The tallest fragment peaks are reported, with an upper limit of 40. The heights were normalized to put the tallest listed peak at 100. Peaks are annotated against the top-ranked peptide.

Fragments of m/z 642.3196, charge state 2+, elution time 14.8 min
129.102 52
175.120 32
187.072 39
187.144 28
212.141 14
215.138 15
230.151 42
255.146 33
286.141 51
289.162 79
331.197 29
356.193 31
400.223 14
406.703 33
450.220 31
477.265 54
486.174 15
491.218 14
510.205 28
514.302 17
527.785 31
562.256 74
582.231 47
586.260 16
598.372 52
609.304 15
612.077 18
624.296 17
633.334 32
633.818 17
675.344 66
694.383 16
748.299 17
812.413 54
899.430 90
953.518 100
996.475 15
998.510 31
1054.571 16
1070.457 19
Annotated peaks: y1 +R 175.120, y2 +N 289.162, y4 +SD 491.218, y5 +A 562.256, y6 +I 675.344, y7 +H 812.413, y7^2 406.703, y8 +S 899.430, y8^2 450.220, y9 +V 998.510, b2 +GE 187.072, b3 +V 286.141, b6 +VSH 609.304, precursor-17^2 633.818
Putative peptide: GEVVSHIASDNR
Conf.: 99%
Formula: C52H86N18O20 | Precursor error: -1.5 ppm | Bond coverage: 9 of 11 | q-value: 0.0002 | Precursor neutral mass: 1282.625 Da | Order taken from the database: G1-E2, S9-D10

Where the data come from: The digesting enzyme was trypsin. Fragmentation by HCD; spectra measured on LTQ Orbitrap Elite.